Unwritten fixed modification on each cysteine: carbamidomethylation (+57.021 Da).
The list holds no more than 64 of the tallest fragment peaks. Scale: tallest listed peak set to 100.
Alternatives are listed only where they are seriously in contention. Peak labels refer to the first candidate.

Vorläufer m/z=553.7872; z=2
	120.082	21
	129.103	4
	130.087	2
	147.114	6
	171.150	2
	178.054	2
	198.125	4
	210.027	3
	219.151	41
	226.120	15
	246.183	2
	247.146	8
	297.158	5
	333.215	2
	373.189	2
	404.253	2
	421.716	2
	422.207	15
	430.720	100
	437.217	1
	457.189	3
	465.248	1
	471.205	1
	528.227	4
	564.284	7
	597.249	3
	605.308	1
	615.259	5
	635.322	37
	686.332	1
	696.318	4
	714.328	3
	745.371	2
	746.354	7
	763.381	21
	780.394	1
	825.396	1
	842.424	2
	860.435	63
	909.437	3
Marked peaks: [(147.114, "y1"), (246.183, "y2"), (333.215, "y3"), (404.253, "y4"), (564.284, "y5"), (635.322, "y6"), (763.381, "y7"), (860.435, "y8"), (430.720, "y8²⁺"), (247.146, "b2"), (129.103, "y1-H2O"), (130.087, "y1-NH3"), (745.371, "y7-H2O"), (746.354, "y7-NH3"), (373.189, "y7-H2O²⁺"), (842.424, "y8-H2O"), (421.716, "y8-H2O²⁺"), (422.207, "y8-NH3²⁺"), (219.151, "a2"), (198.125, "internal-PQ-CO"), (226.120, "internal-PQ"), (297.158, "internal-PQA"), (457.189, "internal-PQAC"), (528.227, "internal-PQACA"), (615.259, "internal-PQACAS"), (120.082, "imm(F)")]
Best match: FVPQACASVK
Confidence: 99%
Modified residues: only the fixed ones
Calculated monoisotopic mass: 1105.5590 Da
Intensity explained: 93%
Bond coverage: 8 of 9
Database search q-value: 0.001
Protein: D-3-phosphoglycerate dehydrogenase (serA, Q1PZY1)
Position in protein: 123-132
Protein's organism: Kuenenia stuttgartiensis
Neutral mass: 1105.560 Da

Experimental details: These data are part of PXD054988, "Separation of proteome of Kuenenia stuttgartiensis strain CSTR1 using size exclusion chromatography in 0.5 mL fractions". The sample comes from Candidatus Kuenenia stuttgartensis. Sample conditions: run type: fraction series; strain: CSTR1; material: cell extract; extract: size exclusion fraction F17 (0.5 mL); fraction: F17. Enzymatic digestion was performed using trypsin. These are HCD spectra acquired on Orbitrap Fusion.